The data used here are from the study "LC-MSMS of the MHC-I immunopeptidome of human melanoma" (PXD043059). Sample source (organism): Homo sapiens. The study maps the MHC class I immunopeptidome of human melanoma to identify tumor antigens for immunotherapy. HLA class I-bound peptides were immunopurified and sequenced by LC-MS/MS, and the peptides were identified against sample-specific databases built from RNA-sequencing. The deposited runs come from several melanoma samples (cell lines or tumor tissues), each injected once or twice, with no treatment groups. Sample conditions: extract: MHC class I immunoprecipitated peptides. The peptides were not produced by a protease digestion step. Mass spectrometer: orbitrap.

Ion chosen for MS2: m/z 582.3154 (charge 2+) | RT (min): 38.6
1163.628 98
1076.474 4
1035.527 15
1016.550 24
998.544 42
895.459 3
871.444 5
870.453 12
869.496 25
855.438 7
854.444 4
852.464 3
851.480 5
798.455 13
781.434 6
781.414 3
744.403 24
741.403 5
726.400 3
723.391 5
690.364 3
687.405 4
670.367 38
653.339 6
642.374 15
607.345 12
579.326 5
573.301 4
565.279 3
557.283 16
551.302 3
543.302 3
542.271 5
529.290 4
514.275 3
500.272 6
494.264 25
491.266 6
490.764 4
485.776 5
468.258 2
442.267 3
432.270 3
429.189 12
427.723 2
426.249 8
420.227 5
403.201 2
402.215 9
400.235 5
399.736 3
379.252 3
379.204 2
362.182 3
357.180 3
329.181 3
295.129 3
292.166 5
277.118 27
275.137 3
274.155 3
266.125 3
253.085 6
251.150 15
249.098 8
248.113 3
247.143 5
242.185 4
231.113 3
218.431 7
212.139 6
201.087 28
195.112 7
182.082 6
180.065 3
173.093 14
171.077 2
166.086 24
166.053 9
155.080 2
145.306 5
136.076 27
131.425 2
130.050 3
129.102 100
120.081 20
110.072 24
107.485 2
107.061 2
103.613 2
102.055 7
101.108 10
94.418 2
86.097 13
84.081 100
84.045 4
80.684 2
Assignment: KYQHLKAEF (prob. 0.99)
Modifications: none
Monoisotopic mass: 1162.6135 Da
Explained intensity: 70%
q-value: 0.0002
Fragment matches: 166.086 = y1+, 295.129 = y2+, 494.264 = y4+, 607.345 = y5+, 744.403 = y6+, 1035.527 = y8+, 292.166 = b2+, 420.227 = b3+, 557.283 = b4+, 670.367 = b5+, 798.455 = b6+, 399.736 = b6++, 869.496 = b7+, 998.544 = b8+, 277.118 = y2-H2O+, 726.400 = y6-H2O+, 854.444 = y7-H2O+, 855.438 = y7-NH3+, 274.155 = b2-H2O+, 275.137 = b2-NH3+, 402.215 = b3-H2O+, 403.201 = b3-NH3+, 653.339 = b5-NH3+, 781.434 = b6-NH3+, 426.249 = b7-H2O++, 490.764 = b8-H2O++, 491.266 = b8-NH3++, 101.108 = a1+, 529.290 = a4+, 642.374 = a5+, 1163.628 = parent+, 173.093 = int(AE-CO), 201.087 = int(AE), 242.185 = int(LK), 251.150 = int(HL), 266.125 = int(QH), 329.181 = int(KAE), 429.189 = int(YQH), 442.267 = int(LKAE), 542.271 = int(YQHL), 84.045 = imm E-H2O, 84.081 = imm K-NH3, 86.097 = imm L/I, 102.055 = imm E, 110.072 = imm H, 120.081 = imm F, 136.076 = imm Y